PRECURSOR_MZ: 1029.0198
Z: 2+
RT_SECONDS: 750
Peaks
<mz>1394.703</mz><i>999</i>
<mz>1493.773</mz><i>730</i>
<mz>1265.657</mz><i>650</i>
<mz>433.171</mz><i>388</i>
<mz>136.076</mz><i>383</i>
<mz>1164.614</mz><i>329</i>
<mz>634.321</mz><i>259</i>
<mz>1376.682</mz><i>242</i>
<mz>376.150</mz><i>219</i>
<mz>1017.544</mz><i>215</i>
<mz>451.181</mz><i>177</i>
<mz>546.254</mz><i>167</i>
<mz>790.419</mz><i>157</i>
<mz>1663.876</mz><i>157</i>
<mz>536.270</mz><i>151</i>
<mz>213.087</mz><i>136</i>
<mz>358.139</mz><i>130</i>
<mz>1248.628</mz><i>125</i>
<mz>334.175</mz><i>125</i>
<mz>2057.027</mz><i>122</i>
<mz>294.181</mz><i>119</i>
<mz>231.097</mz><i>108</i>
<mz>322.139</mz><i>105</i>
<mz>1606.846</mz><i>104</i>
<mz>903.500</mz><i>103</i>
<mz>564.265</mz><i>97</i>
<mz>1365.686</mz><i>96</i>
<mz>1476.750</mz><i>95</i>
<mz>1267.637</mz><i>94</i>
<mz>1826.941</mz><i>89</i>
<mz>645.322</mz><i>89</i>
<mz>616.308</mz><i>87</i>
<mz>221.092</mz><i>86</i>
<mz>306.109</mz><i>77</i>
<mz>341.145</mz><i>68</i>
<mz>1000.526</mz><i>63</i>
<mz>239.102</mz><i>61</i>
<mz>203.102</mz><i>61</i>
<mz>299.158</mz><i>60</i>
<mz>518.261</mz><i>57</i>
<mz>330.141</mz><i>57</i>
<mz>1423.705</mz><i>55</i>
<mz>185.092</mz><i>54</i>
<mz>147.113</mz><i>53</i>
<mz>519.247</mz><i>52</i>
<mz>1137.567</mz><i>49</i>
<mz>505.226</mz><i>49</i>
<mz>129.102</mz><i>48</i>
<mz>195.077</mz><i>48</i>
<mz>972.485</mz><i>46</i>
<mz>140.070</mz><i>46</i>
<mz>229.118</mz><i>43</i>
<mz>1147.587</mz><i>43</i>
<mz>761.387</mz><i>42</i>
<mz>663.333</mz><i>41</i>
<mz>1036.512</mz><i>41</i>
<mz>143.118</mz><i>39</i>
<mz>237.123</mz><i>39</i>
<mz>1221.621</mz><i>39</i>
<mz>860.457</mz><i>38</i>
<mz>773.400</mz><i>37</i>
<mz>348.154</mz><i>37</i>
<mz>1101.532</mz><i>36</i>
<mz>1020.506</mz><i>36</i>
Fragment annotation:
y1: 147.11
y2: 294.18
y5: 634.32
y6: 790.42
y7: 903.50
y8: 1017.54
y9: 1164.61
y10: 1265.66
y11: 1394.70
y12: 1493.77
y13: 1606.85
y14: 1663.88
y15: 1826.94
b2: 231.10
b4: 451.18
b5: 564.27
b6: 663.33
y1-H2O: 129.10
y5-H2O: 616.31
y8-NH3: 1000.53
y9-NH3: 1147.59
y10-NH3: 1248.63
y11-H2O: 1376.68
y12-NH3: 1476.75
b2-H2O: 213.09
b3-H2O: 376.15
b4-H2O: 433.17
b5-H2O: 546.25
b6-H2O: 645.32
a2: 203.10
a5: 536.27
p-NH3++: 1020.51
p: 2057.03
internal YG: 221.09
internal VE: 229.12
internal TYG: 322.14
internal YGL: 334.18
internal PNE: 341.15
imm. Y: 136.08
What it could be:
1. ETYGLVETFNLRPNEFK 99%
Theoretical neutral mass: 2056.0266 Da
Matched intensity: 84%
Backbone bonds with an ion: 13 of 16
Order taken from the database: E1-T2, P13-E15

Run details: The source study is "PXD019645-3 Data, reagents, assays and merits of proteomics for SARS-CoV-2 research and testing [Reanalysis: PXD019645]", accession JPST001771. Conditions of this sample: material: cells. The enzyme used for digestion was trypsin. Measurements were performed with Orbitrap Fusion Lumos as the instrument.